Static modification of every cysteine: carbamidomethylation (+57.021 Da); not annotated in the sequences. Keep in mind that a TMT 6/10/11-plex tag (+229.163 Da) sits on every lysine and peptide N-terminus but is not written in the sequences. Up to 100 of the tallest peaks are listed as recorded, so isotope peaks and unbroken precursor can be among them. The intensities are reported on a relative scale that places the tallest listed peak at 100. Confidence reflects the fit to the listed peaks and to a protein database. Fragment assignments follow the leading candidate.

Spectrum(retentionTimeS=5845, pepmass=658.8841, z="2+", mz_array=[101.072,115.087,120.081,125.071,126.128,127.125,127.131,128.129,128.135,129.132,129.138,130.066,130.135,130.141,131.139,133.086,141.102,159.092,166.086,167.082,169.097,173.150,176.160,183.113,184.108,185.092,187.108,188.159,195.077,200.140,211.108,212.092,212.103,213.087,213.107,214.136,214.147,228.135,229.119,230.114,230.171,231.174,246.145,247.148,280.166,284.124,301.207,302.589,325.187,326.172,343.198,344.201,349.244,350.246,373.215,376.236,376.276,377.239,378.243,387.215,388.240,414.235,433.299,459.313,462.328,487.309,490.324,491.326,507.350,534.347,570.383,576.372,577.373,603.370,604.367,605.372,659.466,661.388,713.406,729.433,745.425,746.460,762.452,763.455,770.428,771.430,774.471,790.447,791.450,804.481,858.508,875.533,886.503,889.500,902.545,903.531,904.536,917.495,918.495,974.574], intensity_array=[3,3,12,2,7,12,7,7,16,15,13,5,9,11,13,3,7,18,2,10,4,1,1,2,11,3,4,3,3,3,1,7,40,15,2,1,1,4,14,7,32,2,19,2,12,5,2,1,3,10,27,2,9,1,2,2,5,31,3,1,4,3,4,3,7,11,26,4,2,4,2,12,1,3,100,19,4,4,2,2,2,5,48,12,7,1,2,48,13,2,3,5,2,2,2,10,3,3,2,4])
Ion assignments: 246.145 -> y(2), 343.198 -> y(3), 414.235 -> y(4), 713.406 -> y(6), 377.239 -> b(1), 490.324 -> b(2), 604.367 -> b(3), 790.447 -> b(4), 903.531 -> b(5), 974.574 -> b(6), 228.135 -> y(2)-H2O, 229.119 -> y(2)-NH3, 325.187 -> y(3)-H2O, 326.172 -> y(3)-NH3, 886.503 -> b(5)-NH3, 349.244 -> a(1), 462.328 -> a(2), 576.372 -> a(3), 762.452 -> a(4), 875.533 -> a(5), 141.102 -> internal AP-CO, 169.097 -> internal AP, 184.108 -> internal PN-CO, 212.103 -> internal PN, 120.081 -> immonium F, 159.092 -> immonium W, 230.171 -> intact tag, 126.128 -> reporter, 127.125 -> reporter, 127.131 -> reporter, 128.129 -> reporter, 128.135 -> reporter, 129.132 -> reporter, 129.138 -> reporter, 130.135 -> reporter, 130.141 -> reporter, 131.139 -> reporter, 213.107 -> internal PN iso1, 231.174 -> intact tag iso1, 247.148 -> y(2) iso1, 344.201 -> y(3) iso1, 350.246 -> a(1) iso1, 378.243 -> b(1) iso1, 491.326 -> b(2) iso1, 577.373 -> a(3) iso1, 605.372 -> b(3) iso1, 763.455 -> a(4) iso1, 791.450 -> b(4) iso1, 904.536 -> b(5) iso1
Best candidate: FLNWIAPNL
Certainty: 0.99
Modifications: only the fixed ones | Molecular formula: C62[13C]4H98N13[15N]O14 | Intensity explained: 78% | Cleavages seen: 7 of 8 | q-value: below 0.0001 | Protein's organism: Mus musculus | Stretches of unproven order: N8-L9

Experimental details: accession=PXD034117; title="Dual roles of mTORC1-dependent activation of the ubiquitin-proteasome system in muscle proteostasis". Source species: Mus musculus. Proteins were proteolysed with trypsin. Spectrometer: Q Exactive HF.